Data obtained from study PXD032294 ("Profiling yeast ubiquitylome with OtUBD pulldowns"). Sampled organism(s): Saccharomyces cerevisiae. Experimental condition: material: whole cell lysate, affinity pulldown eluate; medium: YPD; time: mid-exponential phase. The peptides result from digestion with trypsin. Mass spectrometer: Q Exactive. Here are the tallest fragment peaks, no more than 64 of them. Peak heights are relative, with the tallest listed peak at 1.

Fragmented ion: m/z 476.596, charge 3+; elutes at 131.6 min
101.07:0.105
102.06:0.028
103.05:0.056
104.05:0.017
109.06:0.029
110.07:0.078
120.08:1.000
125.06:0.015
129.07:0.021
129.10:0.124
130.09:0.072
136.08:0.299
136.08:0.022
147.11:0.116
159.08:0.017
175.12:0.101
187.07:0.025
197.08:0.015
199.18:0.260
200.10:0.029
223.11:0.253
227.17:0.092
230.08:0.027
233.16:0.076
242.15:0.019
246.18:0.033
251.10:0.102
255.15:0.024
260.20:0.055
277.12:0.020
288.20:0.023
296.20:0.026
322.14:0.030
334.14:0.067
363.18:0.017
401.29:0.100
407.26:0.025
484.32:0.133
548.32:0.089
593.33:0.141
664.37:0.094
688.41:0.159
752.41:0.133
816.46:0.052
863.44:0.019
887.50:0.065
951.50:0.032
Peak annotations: F immonium 120.08 | Y immonium 136.08 | a2 199.18 | int(SY-CO) 223.11 | y6-CH4SO 688.41 | y4-CH4SO 484.32 | y6 752.41 | Q immonium 101.07 | int(SY) 251.10 | y1 175.12 | y3 401.29 | b2 227.17 | y4 548.32 | y8-CH4SO 887.50 | y7-CH4SO 816.46 | y8 951.50 | int(SYA) 322.14 | int(AQ) 200.10 | b3-H2O 296.20 | y2 288.20 | M immonium 104.05
Hits:
1. IISYAQGFM[+15.9949]LIR, 99%
Mods: oxidation on M9 | Molecular formula: C66H106N16O17S | Matched intensity: 72% | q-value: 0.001